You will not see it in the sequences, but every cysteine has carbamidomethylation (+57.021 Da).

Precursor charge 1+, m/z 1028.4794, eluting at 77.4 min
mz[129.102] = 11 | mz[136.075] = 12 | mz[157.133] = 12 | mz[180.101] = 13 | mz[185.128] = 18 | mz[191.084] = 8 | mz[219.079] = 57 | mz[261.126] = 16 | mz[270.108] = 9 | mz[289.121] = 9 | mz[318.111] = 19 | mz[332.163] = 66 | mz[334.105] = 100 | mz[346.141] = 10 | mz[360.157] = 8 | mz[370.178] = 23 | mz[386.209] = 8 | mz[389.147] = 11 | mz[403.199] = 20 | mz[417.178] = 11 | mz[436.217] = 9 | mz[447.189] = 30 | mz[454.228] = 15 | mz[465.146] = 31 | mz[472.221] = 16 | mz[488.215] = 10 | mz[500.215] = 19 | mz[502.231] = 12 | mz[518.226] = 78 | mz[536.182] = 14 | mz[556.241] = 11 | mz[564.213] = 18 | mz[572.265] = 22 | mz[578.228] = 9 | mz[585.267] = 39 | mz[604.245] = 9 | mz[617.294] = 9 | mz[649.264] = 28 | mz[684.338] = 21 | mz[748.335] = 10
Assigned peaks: 334.105 [int M(+15.99)AD], 518.226 [b5], 332.163 [b3], 585.267 [b6-CH4SO], 465.146 [int M(+15.99)ADM], 447.189 [int LM(+15.99)AD], 649.264 [b6], 684.338 [b7-CH4SO], 403.199 [b4], 500.215 [b5-H2O], 318.111 [int ADM], 185.128 [b2], 454.228 [b5-CH4SO], 136.075 [imm Y], 157.133 [a2], 417.178 [int ADMV], 748.335 [b7], 346.141 [int DMV]
Match: ALM(+15.99)ADMVYV
Match probability: 99%
Alternative assignments: nothing close
Modifications: oxidation on M3; Chemical formula: C45H73N9O14S2; Calculated mass: 1027.4718 Da; Error: +0.3 ppm; Explained intensity: 64%; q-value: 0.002; Protein match: U5 small nuclear ribonucleoprotein 200 kDa helicase (SNRNP200, O75643); Protein positions: 1076-1084; Neutral mass: 1027.472 Da; Residues whose order the peaks leave open: A1-L2, Y8-V9

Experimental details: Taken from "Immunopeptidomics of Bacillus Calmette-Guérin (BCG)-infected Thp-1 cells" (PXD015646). The sample: organism: Homo sapiens infected with Mycobacterium bovis BCG; strain: THP-1; material: macrophage-like cells (PMA-differentiated); treatment: infection with BCG-GFP; extract: HLA class I-bound peptides (W6/32 immunoprecipitation); fraction: pooled odd HPLC fractions. The spectra come from peptides that were not subjected to protease digestion. Measured on Orbitrap Fusion Lumos.